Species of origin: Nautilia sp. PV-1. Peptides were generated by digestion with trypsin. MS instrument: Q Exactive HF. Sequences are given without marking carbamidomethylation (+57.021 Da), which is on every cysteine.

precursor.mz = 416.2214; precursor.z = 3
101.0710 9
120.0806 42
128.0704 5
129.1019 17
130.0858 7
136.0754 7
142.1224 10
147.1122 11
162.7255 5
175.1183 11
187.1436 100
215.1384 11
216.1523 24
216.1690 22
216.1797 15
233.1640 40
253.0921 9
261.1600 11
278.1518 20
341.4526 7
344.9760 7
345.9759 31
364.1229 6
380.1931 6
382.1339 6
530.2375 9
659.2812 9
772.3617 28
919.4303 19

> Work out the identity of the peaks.
147.11 -> y1 +K, 278.15 -> y2 +M, 530.24 -> y4 +HD, 659.28 -> y5 +E, 772.36 -> y6 +I, 919.43 -> y7 +F, 215.14 -> b2 +TI, 129.10 -> y1-H2O, 130.09 -> y1-NH3, 187.14 -> a2, 233.16 -> LF-CO internal, 253.09 -> HD internal, 261.16 -> LF internal, 364.12 -> EHD-H2O internal, 380.19 -> IEH internal, 382.13 -> EHD internal, 120.08 -> immonium F

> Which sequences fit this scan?
TILFIEHDMK (very high)

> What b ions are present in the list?
b2.

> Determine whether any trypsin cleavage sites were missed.
No, none.

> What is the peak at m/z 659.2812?
The peak at m/z 659.2812 is the ion y5, which here means the last 5 residues (EHDMK), charge 1+.

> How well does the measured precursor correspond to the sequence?
The m/z calculates to 416.2215, so the error is -0.3 ppm.